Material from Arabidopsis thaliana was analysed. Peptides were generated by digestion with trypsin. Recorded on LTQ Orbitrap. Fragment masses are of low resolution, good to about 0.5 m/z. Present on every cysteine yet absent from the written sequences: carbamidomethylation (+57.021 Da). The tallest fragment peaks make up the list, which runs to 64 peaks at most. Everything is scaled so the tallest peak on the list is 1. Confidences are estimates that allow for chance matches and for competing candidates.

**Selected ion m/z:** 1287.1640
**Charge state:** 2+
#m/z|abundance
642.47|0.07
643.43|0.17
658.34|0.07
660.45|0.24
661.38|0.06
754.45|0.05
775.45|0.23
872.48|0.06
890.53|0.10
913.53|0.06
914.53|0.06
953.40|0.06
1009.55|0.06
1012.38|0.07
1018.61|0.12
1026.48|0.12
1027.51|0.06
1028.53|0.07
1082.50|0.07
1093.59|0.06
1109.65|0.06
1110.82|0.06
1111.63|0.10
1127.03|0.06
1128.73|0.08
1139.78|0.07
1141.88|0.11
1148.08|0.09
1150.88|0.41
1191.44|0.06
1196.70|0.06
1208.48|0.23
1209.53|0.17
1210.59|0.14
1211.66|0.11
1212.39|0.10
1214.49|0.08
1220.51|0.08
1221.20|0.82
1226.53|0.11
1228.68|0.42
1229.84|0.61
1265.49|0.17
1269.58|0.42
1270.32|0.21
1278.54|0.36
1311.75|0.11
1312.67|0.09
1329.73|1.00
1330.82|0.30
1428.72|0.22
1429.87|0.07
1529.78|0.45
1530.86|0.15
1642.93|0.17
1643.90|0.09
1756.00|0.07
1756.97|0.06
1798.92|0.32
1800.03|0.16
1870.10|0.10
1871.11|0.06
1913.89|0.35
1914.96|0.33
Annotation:
660.45: y6
775.45: y7 +D
890.53: y8 +D
1018.61: y9 +K
1228.68: y11 +PI
1329.73: y12 +T
1428.72: y13 +V
1529.78: y14 +T
1642.93: y15 +L
1756.00: y16 +L
1870.10: y17 +N
1028.53: y18++ +W
1150.88: y20++ +PF
1229.84: y22++ +GT
1798.92: b16
1913.89: b17 +D
642.47: y6-H2O
643.43: y6-NH3
872.48: y8-H2O
1311.75: y12-H2O
1141.88: y20-H2O++
913.53: b8-H2O
1026.48: b9-H2O
1278.54: precursor-H2O++
661.38: y6 isotope
1330.82: y12 isotope
1429.87: y13 isotope
1530.86: y14 isotope
1643.90: y15 isotope
1756.97: y16 isotope
1800.03: b16 isotope
1871.11: y17 isotope
1914.96: b17 isotope
Proposed peptide: DGTPFWNLLTVTPIKDDQGNTIK
Assignment confidence: very high, 99%
Molecular formula: C116H181N29O37 | Calculated mass: 2572.3173 Da | Error: -1.5 ppm | Intensity explained: 65% | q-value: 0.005 | Measured neutral mass: 2572.313 Da | Order not fixed by the main ion series: G2-T3, P4-F5, P13-I14, Q18-K23